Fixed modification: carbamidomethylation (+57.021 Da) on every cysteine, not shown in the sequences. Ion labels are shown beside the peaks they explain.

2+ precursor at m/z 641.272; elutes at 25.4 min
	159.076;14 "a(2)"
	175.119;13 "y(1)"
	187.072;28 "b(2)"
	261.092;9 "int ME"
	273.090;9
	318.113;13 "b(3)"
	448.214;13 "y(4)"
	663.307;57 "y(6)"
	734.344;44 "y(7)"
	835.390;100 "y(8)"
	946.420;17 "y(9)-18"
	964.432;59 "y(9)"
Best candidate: DAMETASQSGER
Conf.: 0.99
PTMs: none
Monoisotopic mass: 1280.5303 Da
Share of listed intensity explained: 98%
Backbone bonds with an ion: 7 of 11
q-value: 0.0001
Organism: Cajanus cajan
Order not shown by the fragments: D1-A2, S7-Q8, S9-E11

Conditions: This one is from Cajanus cajan. Conditions of this sample: material: leaf. Proteolysis was carried out with trypsin. Instrument of acquisition: Q Exactive HF.